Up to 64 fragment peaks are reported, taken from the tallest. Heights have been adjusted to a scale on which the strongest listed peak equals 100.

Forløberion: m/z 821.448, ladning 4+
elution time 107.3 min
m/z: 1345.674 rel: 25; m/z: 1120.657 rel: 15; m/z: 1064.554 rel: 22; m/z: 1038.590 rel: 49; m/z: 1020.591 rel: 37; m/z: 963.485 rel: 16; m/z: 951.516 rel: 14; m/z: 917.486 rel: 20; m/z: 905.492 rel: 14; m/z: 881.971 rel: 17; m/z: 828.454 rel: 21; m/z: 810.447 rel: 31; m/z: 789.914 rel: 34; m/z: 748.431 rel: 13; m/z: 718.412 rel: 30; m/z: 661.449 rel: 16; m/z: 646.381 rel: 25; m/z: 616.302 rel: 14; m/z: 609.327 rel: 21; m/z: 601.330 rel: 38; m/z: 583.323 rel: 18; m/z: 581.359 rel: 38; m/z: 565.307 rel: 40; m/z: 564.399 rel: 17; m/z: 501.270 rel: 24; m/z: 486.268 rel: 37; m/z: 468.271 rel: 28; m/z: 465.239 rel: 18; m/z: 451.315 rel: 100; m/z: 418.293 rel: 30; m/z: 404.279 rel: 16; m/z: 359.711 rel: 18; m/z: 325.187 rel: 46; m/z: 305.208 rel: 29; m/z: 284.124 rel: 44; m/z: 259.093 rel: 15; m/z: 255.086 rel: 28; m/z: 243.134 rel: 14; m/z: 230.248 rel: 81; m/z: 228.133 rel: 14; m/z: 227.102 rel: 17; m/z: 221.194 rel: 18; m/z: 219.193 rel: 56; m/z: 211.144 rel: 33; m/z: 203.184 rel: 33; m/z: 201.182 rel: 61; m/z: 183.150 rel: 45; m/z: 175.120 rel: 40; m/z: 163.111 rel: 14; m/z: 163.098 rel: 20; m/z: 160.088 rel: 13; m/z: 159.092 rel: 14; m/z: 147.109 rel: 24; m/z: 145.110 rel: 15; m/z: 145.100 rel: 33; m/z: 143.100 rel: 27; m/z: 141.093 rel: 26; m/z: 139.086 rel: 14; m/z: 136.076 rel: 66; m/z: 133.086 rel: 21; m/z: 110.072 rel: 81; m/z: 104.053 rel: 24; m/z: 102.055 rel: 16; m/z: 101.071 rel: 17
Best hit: not identified

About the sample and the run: The specimen is from Homo sapiens. Sample details: material: uterosacral ligament connective tissue. The digestion used trypsin. The peptides were measured on Q Exactive.